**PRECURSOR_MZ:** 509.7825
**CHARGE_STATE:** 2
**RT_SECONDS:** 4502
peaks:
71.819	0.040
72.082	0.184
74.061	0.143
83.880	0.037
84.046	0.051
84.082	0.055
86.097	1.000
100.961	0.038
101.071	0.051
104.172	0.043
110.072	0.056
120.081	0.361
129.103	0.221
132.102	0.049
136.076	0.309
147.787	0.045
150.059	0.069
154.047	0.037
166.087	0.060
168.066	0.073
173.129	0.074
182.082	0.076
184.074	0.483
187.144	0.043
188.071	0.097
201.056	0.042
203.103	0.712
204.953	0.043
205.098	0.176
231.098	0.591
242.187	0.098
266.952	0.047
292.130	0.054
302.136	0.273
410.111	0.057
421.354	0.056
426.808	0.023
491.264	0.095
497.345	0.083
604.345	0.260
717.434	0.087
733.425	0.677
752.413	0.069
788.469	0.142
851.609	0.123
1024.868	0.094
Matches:
1. TEAILKASW, almost certain
Mods: none; Formula: C47H75N11O14; Precursor error: +0.9 ppm; Matched intensity: 50%; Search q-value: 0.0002; Neutral mass: 1017.550 Da
Peak annotations:
m/z 205.098: y1
m/z 292.130: y2
m/z 491.264: y4
m/z 604.345: y5
m/z 717.434: y6
m/z 788.469: y7
m/z 231.098: b2
m/z 302.136: b3
m/z 74.061: a1
m/z 203.103: a2
m/z 242.187: int. LK
m/z 84.046: imm. E-H2O
m/z 84.082: imm. K-NH3
m/z 86.097: imm. L/I

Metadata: The sample comes from Homo sapiens. Sample conditions: material: lung tumor tissue; clinical group: non-small cell lung carcinoma; extract: MHC class I immunoprecipitation (W6/32), eluted peptides. Data were acquired on peptides that had not been treated with a protease. Instrument of acquisition: orbitrap.